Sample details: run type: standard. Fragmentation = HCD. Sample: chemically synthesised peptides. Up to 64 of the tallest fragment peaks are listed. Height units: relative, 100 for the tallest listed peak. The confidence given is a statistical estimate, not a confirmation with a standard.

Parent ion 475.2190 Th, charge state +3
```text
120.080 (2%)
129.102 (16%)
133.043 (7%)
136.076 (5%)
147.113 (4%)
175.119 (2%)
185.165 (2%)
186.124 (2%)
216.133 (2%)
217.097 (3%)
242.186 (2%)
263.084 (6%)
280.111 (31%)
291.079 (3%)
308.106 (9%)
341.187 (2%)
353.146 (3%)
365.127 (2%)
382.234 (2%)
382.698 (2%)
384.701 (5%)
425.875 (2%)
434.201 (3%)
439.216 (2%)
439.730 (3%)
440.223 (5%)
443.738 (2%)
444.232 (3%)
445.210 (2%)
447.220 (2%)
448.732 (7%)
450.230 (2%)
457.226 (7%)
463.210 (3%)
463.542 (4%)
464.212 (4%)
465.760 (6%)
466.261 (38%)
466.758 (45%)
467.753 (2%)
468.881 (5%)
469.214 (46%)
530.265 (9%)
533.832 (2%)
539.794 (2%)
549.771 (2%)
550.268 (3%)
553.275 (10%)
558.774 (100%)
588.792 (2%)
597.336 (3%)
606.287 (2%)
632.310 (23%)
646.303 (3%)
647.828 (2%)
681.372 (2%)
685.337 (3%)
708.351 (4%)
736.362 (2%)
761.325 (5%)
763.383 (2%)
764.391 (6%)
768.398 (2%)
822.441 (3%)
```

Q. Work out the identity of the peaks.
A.
ion	m/z
y1 +R	175.119
y4 +SQY	553.275
y5 +K	681.372
y5^2+	341.187
y6 +S	768.398
y6^2+	384.701
y7^2+ +Q	448.732
y8^2+ +Y	530.265
y9^2+ +G	558.774
y10^2+ +F	632.310
b2 +C(+57.02)F	308.106
b3 +G	365.127
y7-H2O^2+	439.730
y7-NH3^2+	440.223
y9-H2O^2+	549.771
y9-NH3^2+	550.268
a1	133.043
a2	280.111
precursor-H2O^3+	469.214
int(SK)	216.133
F immonium	120.080
Y immonium	136.076

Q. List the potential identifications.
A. C(+57.02)FGYQSKSQYR
Chance of being right: 0.99
Other possibilities: none

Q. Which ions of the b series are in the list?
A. b2 and b3.

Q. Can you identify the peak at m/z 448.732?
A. The peak at m/z 448.732 is y7^2+: the last 7 residues (QSKSQYR), charge 2+.

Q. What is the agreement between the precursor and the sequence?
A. +0.1 ppm, based on a calculated m/z of 475.2190.